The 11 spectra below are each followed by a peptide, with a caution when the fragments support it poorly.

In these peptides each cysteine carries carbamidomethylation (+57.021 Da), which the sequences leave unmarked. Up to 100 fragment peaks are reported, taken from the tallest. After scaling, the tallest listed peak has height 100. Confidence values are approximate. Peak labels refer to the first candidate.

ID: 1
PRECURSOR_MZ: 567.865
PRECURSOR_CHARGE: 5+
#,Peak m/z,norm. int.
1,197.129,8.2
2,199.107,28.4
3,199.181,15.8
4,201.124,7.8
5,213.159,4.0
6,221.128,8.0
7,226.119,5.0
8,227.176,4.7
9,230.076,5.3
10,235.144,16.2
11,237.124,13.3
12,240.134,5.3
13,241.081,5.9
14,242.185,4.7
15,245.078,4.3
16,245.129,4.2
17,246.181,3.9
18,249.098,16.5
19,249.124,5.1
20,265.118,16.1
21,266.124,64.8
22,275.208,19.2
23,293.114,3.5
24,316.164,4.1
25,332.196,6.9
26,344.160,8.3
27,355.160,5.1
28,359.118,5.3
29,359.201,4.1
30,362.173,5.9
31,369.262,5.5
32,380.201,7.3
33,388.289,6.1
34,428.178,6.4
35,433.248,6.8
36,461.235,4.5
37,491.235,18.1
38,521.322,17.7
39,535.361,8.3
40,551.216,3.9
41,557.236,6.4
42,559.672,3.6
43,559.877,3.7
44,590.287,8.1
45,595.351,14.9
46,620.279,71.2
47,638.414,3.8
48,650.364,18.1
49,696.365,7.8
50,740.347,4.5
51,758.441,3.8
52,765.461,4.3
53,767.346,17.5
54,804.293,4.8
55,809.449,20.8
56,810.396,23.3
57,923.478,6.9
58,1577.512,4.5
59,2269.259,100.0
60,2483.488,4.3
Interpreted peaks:
m/z 620.279: b5
m/z 266.124: b2
m/z 810.396: y6
m/z 650.364: y5
m/z 491.235: b4
m/z 521.322: y4
m/z 767.346: b6
m/z 249.098: b2-17
m/z 344.160: internal PTY-18
m/z 590.287: internal PTYVE
m/z 923.478: y7
m/z 428.178: internal PTND
m/z 362.173: internal PTY
m/z 359.118: internal NDE
m/z 355.160: internal PQE
m/z 740.347: y12^2+
Rank 1: HQPQEFPTYVEPTNDEICEAFRK (strong)
Elemental formula: C125H183N33O41S

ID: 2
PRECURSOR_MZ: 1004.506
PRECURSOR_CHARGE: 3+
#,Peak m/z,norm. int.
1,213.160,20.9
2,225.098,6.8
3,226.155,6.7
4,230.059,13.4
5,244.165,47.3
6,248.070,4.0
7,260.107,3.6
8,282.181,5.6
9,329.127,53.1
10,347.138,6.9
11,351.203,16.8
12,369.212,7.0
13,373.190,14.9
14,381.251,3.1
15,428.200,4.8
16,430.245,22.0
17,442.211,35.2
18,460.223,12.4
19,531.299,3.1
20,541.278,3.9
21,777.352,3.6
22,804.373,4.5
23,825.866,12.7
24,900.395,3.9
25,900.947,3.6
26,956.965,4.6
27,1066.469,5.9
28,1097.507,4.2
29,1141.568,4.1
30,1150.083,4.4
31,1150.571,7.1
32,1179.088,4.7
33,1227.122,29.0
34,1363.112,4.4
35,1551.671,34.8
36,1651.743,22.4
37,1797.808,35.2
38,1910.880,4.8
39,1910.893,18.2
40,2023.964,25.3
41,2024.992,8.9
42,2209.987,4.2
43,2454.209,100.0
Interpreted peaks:
m/z 329.127: internal VCS-18
m/z 244.165: y2
m/z 442.211: b4-18
m/z 1227.122: y22^2+
m/z 430.245: y3
m/z 213.160: b2
m/z 351.203: internal VPGP
m/z 373.190: b3
m/z 460.223: b4
m/z 347.138: internal VCS
m/z 226.155: y2-18
m/z 1150.083: y20^2+
m/z 1141.568: y20-17^2+
m/z 541.278: b5-18
Rank 1: LVCSVPGPGGAETHFDQLEDVFLLWPK (strong)
Elemental formula: C139H207N33O40S

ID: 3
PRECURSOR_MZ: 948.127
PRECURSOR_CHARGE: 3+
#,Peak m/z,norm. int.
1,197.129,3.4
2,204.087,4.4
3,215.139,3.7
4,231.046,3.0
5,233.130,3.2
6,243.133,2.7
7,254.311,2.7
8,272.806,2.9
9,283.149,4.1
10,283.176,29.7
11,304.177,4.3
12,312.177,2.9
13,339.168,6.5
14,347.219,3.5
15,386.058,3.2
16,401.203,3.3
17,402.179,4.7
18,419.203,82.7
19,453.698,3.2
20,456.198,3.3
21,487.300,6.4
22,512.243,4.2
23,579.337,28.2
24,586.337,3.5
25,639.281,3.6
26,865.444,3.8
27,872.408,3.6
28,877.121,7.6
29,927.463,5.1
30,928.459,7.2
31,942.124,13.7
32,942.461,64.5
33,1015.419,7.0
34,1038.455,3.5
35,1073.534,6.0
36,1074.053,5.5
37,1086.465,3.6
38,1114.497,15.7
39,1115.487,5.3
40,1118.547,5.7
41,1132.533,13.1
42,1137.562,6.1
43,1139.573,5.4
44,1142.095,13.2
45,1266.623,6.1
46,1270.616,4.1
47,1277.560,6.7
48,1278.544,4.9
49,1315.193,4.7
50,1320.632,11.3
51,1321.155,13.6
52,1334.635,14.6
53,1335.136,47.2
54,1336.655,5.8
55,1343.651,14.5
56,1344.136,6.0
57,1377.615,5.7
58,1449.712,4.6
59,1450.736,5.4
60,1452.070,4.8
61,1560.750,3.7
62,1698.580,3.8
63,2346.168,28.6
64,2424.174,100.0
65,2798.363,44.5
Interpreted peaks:
m/z 2424.174: y21
m/z 419.203: b3
m/z 942.461: precursor-17^3+
m/z 1335.136: y23-17^2+
m/z 579.337: y5
m/z 1114.497: b9
m/z 1334.635: b23^2+
m/z 1343.651: y23^2+
m/z 942.124: precursor-18^3+
m/z 1132.533: b19^2+
m/z 1015.419: b8
m/z 1277.560: b10
m/z 1137.562: y10-17
m/z 1073.534: y19^2+
m/z 1336.655: y12-17
m/z 402.179: b3-17
m/z 1449.712: y13-17
m/z 304.177: b2
m/z 1560.750: b13
m/z 639.281: b10^2+
m/z 233.130: y4-17^2+
m/z 312.177: y2
Rank 1: RFDFMGTCVYVLAQTCGTRPGLHR (strong)
Elemental formula: C123H192N38O34S3

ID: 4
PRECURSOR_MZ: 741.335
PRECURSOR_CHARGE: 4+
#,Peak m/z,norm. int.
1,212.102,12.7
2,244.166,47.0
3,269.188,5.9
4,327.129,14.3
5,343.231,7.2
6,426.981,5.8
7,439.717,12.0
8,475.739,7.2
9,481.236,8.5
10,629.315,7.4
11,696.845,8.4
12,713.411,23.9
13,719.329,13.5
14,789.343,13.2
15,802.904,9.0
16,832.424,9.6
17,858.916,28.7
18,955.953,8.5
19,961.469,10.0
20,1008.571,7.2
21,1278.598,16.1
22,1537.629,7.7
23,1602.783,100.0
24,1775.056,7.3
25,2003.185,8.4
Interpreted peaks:
m/z 1602.783: y13
m/z 858.916: y14^2+
m/z 1278.598: y10
m/z 327.129: internal PND
m/z 789.343: b7
m/z 212.102: internal PN
m/z 439.717: y7^2+
m/z 629.315: b6
Rank 1: YSHAGICPNDMNPNLWVDAQSTCRR (strong)
Elemental formula: C123H188N40O40S3

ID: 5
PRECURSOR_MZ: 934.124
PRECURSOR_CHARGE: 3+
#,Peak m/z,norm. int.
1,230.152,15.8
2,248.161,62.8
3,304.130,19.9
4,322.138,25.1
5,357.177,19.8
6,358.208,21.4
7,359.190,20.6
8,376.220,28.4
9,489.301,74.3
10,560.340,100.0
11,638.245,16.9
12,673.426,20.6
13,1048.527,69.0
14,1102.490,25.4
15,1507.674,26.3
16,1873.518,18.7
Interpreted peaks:
m/z 560.340: y5
m/z 489.301: y4
m/z 1048.527: y9
m/z 248.161: y2
m/z 376.220: y3
m/z 1507.674: b14-18
m/z 1102.490: b11-18
m/z 322.138: b3
m/z 358.208: y3-18
m/z 673.426: y6
m/z 359.190: y3-17
m/z 304.130: b3-18
m/z 357.177: internal LEN
m/z 230.152: y2-18
Rank 1: YGTISPEEGVSYLENLDEMIALQTK (strong)
Elemental formula: C123H194N28O44S

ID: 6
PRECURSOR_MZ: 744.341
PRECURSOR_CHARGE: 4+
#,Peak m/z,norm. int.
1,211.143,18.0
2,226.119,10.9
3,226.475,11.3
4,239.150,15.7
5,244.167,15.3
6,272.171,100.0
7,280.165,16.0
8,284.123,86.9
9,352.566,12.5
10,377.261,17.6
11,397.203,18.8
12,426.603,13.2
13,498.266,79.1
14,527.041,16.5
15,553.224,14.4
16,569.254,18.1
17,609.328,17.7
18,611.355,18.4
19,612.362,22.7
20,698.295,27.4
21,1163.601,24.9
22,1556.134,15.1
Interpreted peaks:
m/z 698.295: b6
m/z 1163.601: y11
m/z 569.254: b5
m/z 609.328: y5
Rank 1: SHCIAEVENDEMPADLPSLAADFVESK (weak)

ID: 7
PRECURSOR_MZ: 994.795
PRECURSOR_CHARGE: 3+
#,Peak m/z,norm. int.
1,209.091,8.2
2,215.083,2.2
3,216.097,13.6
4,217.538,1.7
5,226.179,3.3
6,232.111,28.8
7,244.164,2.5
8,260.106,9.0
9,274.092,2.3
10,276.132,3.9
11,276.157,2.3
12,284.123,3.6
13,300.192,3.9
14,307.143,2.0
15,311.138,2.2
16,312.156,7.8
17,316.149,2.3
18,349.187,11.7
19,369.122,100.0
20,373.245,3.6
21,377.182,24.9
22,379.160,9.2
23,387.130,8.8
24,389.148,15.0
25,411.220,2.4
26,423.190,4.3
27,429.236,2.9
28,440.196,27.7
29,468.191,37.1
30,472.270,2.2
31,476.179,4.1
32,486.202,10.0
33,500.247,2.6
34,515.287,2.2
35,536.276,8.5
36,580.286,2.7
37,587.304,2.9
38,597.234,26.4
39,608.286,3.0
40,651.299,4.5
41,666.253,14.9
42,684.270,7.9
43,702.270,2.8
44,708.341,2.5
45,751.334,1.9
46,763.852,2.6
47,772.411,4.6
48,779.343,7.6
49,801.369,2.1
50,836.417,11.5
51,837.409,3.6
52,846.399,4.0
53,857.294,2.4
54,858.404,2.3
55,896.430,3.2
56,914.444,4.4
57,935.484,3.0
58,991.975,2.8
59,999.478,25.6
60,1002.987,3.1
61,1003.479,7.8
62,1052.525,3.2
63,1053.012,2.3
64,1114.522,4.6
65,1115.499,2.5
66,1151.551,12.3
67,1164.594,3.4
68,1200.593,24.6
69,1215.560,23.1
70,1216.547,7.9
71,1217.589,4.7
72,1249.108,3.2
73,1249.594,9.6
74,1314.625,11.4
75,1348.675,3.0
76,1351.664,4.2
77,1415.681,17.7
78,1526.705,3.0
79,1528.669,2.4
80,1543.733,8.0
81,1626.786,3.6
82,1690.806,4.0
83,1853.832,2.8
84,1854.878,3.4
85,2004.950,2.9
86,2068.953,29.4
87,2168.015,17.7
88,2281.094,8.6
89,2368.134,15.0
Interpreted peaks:
m/z 369.122: b3-18
m/z 468.191: b4-18
m/z 2068.953: y17
m/z 232.111: internal CV-28
m/z 597.234: b5-18
m/z 999.478: y8
m/z 377.182: internal FQT
m/z 1215.560: y10
m/z 2168.015: y18
m/z 1415.681: y12
m/z 389.148: internal CVE
m/z 2368.134: y20
m/z 216.097: internal SQ
m/z 349.187: internal YGK
m/z 836.417: y7
m/z 1314.625: y11
m/z 486.202: b4
m/z 379.160: internal SQY
m/z 260.106: internal CV
m/z 387.130: b3
m/z 2281.094: y19
m/z 536.276: y4
m/z 209.091: b2-18
m/z 1543.733: y13
m/z 684.270: b6-18
m/z 1114.522: y9
m/z 651.299: y5
m/z 914.444: b8
m/z 423.190: y3
m/z 476.179: internal CVES
m/z 1690.806: y14
m/z 300.192: internal SLV
m/z 896.430: b8-18
m/z 1249.108: y21^2+
m/z 1526.705: y13-17
m/z 935.484: y8-64
m/z 608.286: y10^2+
m/z 587.304: y5-64
m/z 2004.950: y17-64
m/z 429.236: internal VESL
m/z 702.270: b6
m/z 1853.832: y15
m/z 500.247: y8^2+
m/z 763.852: y13-17^2+
m/z 708.341: y12^2+
m/z 276.157: y2
m/z 316.149: internal VES
m/z 311.138: internal YF
Rank 1: EPCVESLVSQYFQTVTDYGKDLM[Oxidation]EK (very strong)
Elemental formula: C130H200N30O46S2

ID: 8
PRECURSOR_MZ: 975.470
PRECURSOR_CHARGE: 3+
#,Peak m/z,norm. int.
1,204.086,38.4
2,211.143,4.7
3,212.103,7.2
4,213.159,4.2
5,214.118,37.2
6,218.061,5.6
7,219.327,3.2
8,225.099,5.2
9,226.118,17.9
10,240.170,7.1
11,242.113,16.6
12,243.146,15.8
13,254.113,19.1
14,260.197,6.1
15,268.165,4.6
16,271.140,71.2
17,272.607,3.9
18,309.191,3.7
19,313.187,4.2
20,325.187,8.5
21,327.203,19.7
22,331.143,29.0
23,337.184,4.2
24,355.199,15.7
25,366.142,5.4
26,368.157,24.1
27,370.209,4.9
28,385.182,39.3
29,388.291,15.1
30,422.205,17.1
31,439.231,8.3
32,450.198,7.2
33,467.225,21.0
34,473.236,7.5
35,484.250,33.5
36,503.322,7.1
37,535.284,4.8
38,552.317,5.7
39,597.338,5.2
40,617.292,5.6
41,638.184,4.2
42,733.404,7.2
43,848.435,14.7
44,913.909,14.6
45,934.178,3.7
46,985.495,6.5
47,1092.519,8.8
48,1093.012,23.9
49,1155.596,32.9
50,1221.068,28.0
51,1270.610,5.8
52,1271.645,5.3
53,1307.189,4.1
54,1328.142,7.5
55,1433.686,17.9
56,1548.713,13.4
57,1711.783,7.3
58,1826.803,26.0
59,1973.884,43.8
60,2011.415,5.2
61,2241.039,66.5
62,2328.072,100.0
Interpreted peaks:
m/z 2328.072: y20
m/z 271.140: b3
m/z 2241.039: y19
m/z 1973.884: y16
m/z 385.182: b4
m/z 214.118: internal VN
m/z 484.250: b5
m/z 1155.596: y10
m/z 1221.068: y21^2+
m/z 1826.803: b17
m/z 368.157: b4-17
m/z 467.225: b5-17
m/z 327.203: internal NVI
m/z 254.113: b3-17
m/z 1433.686: y12
m/z 242.113: internal SGP
m/z 243.146: a3
m/z 355.199: internal ISGP
m/z 388.291: y3
m/z 848.435: y7
m/z 913.909: y15^2+
m/z 1548.713: y13
m/z 1092.519: y18^2+
m/z 473.236: internal PIFD
m/z 1711.783: y14
m/z 733.404: y6
m/z 503.322: y4
m/z 985.495: y8
m/z 260.197: y2
m/z 1270.610: y11
m/z 597.338: b6
m/z 370.209: internal GVNV
m/z 211.143: internal PI
m/z 268.165: internal GPI
m/z 213.159: internal VI
m/z 313.187: internal VNV
Rank 1: NGVNVISGPIFDYDYDGLHDTEDKIK (very strong)
Elemental formula: C130H194N32O45

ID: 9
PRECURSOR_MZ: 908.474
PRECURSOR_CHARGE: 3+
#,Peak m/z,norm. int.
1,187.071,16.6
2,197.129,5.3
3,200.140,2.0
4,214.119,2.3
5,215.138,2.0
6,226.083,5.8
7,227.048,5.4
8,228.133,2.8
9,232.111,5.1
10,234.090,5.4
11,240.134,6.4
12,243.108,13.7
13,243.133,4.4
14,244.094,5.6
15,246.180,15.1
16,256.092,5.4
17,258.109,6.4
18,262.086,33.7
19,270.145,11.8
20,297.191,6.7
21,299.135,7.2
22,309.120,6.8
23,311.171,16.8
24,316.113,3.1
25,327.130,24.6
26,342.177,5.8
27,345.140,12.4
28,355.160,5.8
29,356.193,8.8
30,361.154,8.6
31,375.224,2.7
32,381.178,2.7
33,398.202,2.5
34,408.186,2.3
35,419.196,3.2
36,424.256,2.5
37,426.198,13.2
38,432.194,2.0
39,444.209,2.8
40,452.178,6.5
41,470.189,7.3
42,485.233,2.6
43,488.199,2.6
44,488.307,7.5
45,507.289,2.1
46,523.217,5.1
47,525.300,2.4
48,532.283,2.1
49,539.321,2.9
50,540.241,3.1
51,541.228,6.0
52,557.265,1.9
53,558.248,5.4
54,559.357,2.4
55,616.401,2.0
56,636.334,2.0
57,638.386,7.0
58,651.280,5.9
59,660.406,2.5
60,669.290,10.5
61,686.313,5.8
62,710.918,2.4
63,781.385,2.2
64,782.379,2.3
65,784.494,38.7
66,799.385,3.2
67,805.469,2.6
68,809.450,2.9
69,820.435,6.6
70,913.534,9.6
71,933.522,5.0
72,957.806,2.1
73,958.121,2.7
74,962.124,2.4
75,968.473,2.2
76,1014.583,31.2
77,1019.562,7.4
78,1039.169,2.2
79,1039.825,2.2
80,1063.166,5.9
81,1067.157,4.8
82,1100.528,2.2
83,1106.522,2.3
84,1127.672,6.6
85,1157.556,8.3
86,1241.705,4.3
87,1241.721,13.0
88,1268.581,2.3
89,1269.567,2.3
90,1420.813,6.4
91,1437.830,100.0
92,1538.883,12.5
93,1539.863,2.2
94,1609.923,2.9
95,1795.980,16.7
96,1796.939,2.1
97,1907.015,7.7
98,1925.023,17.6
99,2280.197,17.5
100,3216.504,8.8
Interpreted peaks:
m/z 1437.830: y13
m/z 784.494: y7
m/z 1014.583: y9
m/z 327.130: b4-18
m/z 1925.023: y18
m/z 2280.197: y21
m/z 311.171: internal PVN
m/z 1795.980: y17
m/z 187.071: b2
m/z 246.180: y2
m/z 243.108: internal NQ
m/z 426.198: b5-18
m/z 1538.883: y14
m/z 345.140: b4
m/z 270.145: internal ATP
m/z 669.290: b7-17
m/z 913.534: y8
m/z 356.193: internal NQI
m/z 1907.015: y18-18
m/z 488.307: y4
m/z 1019.562: y19^2+
m/z 638.386: internal PAKLEV
m/z 297.191: internal PAK
m/z 1127.672: y10
m/z 258.109: internal GEA
m/z 1420.813: y13-17
m/z 541.228: b6-17
m/z 342.177: internal VNQ
m/z 226.083: b3-18
m/z 686.313: b7
m/z 244.094: b3
m/z 558.248: b6
m/z 197.129: internal PV
m/z 243.133: internal IE
m/z 1241.705: y11
m/z 799.385: b8
m/z 540.241: b6-18
m/z 316.113: internal EGE
m/z 1609.923: y15
m/z 539.321: internal PAKLE
m/z 228.133: internal NL
m/z 444.209: b5
m/z 375.224: y3
m/z 485.233: internal NQIE
m/z 805.469: y15^2+
m/z 424.256: internal PVNL
m/z 525.300: internal PVNLT
m/z 710.918: y13-17^2+
m/z 1268.581: b13-18
m/z 1269.567: b13-17
m/z 214.119: internal VN
m/z 782.379: b8-17
m/z 781.385: b8-18
m/z 616.401: y5
m/z 215.138: internal LT
m/z 200.140: internal AK
Rank 1: ADGTVNQIEGEATPVNLTEPAKLEVK (very strong)
Elemental formula: C117H195N31O43

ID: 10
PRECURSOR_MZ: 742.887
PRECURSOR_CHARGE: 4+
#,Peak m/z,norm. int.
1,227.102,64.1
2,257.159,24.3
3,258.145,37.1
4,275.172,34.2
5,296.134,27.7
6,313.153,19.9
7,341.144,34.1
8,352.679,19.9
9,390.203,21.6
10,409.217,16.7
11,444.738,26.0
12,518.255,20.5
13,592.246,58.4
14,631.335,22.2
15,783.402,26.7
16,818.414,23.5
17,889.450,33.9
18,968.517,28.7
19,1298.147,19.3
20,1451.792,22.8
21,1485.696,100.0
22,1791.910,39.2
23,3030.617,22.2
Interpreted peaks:
m/z 227.102: internal PE
m/z 592.246: b7-17
m/z 1791.910: y15
m/z 258.145: y2-17
m/z 275.172: y2
m/z 341.144: internal PEN
m/z 889.450: b10-17
m/z 968.517: y8
m/z 296.134: b7-18^2+
m/z 783.402: y13^2+
m/z 444.738: b10-18^2+
m/z 257.159: y2-18
m/z 818.414: b9-17
m/z 1451.792: y12
m/z 631.335: y5
m/z 390.203: y3
m/z 518.255: y4
m/z 352.679: b8-18^2+
m/z 409.217: b9-18^2+
Rank 1: QAAGSGHLLALGTPENPSWLSLHLQDQK (strong)
Elemental formula: C131H206N38O41

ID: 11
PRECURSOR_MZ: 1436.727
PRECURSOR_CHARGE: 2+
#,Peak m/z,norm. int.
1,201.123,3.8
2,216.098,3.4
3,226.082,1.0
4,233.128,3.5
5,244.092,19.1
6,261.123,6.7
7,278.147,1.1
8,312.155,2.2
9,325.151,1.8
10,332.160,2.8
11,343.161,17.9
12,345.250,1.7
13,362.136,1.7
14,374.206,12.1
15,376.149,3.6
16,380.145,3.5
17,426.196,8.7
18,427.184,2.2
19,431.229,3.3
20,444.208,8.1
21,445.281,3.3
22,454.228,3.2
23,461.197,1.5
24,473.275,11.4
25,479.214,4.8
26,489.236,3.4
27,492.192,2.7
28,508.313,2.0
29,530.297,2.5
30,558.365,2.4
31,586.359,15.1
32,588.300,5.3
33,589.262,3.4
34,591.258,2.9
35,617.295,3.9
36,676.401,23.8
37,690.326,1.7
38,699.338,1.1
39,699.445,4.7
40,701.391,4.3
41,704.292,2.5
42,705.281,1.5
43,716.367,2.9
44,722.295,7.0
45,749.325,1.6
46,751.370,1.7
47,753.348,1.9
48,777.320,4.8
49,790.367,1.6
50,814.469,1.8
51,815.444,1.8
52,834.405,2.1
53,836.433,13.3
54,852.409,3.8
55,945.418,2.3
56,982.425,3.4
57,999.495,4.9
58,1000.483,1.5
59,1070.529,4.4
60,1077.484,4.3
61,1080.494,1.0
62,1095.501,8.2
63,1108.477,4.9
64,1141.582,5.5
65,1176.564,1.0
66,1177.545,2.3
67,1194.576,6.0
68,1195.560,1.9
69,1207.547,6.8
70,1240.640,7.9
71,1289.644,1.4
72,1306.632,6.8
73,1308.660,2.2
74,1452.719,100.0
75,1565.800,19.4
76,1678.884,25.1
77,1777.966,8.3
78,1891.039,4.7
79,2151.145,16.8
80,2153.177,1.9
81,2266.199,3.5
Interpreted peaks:
m/z 1452.719: y13
m/z 1678.884: y15
m/z 676.401: y6
m/z 1565.800: y14
m/z 244.092: b2
m/z 343.161: b3
m/z 2151.145: y19
m/z 586.359: internal PYLVL
m/z 836.433: y7
m/z 374.206: internal PYL
m/z 473.275: internal PYLV
m/z 426.196: b4-18
m/z 1777.966: y16
m/z 1095.501: b9
m/z 444.208: b4
m/z 1240.640: y11
m/z 722.295: b6
m/z 261.123: internal PY
m/z 1194.576: b10
m/z 1141.582: y10
m/z 999.495: y8
m/z 479.214: internal VTYD
m/z 699.445: internal PYLVLI
m/z 1891.039: y17
m/z 1070.529: y9
m/z 1077.484: b9-18
m/z 617.295: internal PDVAAY
m/z 201.123: internal VT
m/z 376.149: internal YDP
m/z 233.128: internal PY-28
m/z 2266.199: y20
m/z 380.145: internal TYD
m/z 589.262: b5-18
m/z 216.098: a2
m/z 982.425: b8
m/z 489.236: internal DPYL
m/z 431.229: internal PAYV
m/z 454.228: internal PDVAA
m/z 332.160: internal PAY
m/z 492.192: internal AYCP
m/z 530.297: internal PAYVV
m/z 704.292: b6-18
m/z 1177.545: b10-17
m/z 427.184: b4-17
m/z 312.155: internal PDV
m/z 508.313: y4
m/z 325.151: b3-18
m/z 362.136: internal TYD-18
m/z 345.250: y3
m/z 1289.644: b11-18
m/z 226.082: b2-18
m/z 1176.564: b10-18
Rank 1: NEVTYDPYLVLIPDVAAYCPAYVVK (very strong)
Elemental formula: C135H202N28O39S

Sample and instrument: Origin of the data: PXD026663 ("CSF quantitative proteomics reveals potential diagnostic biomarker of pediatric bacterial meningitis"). Sample from Homo sapiens. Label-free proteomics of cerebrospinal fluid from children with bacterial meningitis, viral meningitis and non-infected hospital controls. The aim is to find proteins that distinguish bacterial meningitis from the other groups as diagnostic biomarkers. CSF 50 ul, RapigestSF denaturation, DTT reduction, IAM alkylation, overnight trypsin digestion, desalting; nanoLC (EASY-nLC 1000) Q Exactive Plus, 120 min gradient, DDA HCD. The protein sample was treated with trypsin for digestion. Note that fragments of known charge are reported as if singly charged.